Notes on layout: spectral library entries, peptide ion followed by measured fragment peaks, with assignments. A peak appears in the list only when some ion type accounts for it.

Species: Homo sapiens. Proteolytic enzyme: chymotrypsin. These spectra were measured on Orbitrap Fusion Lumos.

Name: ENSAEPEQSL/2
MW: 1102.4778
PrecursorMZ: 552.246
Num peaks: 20
101.071 14 Imm-Q
102.054 12 a1
132.102 44 y1
201.122 20 y2-H2O
216.097 12 a2
219.133 100 y2
226.081 21 b2-H2O
244.094 13 b2
288.117 13 SAE internal
313.115 32 b3-H2O
329.180 27 y3-H2O
347.193 19 y3
355.160 78 PEQ internal
384.150 57 b4-H2O
402.160 26 b4
442.191 18 PEQS internal
513.190 27 b5-H2O
531.206 46 b5
555.275 25 y5-H2O
573.285 97 y5
Probability correct: 99%

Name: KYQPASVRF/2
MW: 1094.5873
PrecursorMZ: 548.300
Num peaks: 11
120.080 27 Imm-F
136.075 8 Imm-Y
166.085 25 y1
226.118 12 QP internal
292.165 10 b2
393.713 18 y7-H2O^2
402.211 20 b3-H2O
420.223 20 b3
676.375 100 y6
804.436 40 y7
967.500 50 y8
Probability correct: 99%